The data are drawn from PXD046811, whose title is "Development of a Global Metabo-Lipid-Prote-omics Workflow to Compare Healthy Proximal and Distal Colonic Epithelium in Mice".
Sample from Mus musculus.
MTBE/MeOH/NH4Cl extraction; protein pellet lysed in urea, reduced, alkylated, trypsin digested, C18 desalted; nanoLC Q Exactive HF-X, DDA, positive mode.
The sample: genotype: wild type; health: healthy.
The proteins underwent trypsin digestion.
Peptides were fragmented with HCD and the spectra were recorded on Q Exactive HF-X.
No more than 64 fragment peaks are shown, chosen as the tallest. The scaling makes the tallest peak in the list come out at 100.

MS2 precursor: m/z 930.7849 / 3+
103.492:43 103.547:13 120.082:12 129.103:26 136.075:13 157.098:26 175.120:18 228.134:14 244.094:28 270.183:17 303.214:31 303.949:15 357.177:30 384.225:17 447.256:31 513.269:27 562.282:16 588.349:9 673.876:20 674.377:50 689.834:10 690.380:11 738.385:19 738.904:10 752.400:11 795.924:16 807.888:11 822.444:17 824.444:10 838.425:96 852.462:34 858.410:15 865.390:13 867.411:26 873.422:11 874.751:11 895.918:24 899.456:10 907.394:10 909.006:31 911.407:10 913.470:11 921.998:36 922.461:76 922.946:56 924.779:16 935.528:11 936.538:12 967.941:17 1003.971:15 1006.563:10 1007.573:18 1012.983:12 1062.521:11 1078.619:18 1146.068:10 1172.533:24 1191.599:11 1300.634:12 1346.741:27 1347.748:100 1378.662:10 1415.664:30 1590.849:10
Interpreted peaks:
- imm Y, 136.075
- y1+, 175.120
- y4-NH3++, 228.134
- y16++, 922.461
- parent-H2O+++, 924.779
- y17++, 1003.971
- y21++, 1146.068
- y11-NH3+, 1191.599
Candidate: QEELGGAVYVYMNQGGHWADISPLR (prob. 60%); alternatively WHINFTTFFIDC[Carbamidomethyl]MAALGLAYDRK (prob. 15%)
Different peptides fit this precursor.